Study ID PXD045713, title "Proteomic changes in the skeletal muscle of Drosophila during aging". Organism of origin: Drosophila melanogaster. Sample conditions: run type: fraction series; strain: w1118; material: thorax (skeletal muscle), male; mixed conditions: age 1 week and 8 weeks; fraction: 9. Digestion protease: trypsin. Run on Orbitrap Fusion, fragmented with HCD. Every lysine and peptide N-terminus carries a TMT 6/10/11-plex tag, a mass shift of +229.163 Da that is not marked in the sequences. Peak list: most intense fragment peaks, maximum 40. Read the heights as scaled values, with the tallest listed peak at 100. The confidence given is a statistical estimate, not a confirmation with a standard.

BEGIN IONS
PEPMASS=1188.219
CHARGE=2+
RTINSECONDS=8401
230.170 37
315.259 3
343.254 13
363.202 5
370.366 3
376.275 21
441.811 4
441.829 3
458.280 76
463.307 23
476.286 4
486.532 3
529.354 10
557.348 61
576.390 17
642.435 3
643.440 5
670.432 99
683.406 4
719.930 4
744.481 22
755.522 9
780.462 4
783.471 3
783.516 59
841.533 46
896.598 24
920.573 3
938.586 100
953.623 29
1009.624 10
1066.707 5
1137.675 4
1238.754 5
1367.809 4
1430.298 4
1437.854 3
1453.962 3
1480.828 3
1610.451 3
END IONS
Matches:
#1 IDVLIIGIGDQAPPPALSK | firm, 99%
Mods: only the fixed ones; Explained intensity: 93%; Cleavages seen: 16 of 18; Protein match: NADH dehydrogenase [ubiquinone] 1 alpha subcomplex assembly factor 3 (NdufAF3, Q9W1H9); Position in protein: 112-130; Observed mass: 2374.423 Da
Ion assignments: y1 at 376.275, y2 at 463.307, y3 at 576.390, y5 at 744.481, y6 at 841.533, y7 at 938.586, y8 at 1009.624, y9 at 1137.675, b1 at 343.254, b2 at 458.280, b3 at 557.348, b4 at 670.432, b5 at 783.516, b6 at 896.598, b7 at 953.623, b8 at 1066.707, b10 at 1238.754, b12 at 1437.854, y7-H2O at 920.573, a1 at 315.259, a3 at 529.354, a4 at 642.435, a5 at 755.522, internal-APPP at 363.202, internal-PPPAL at 476.286, intact tag at 230.170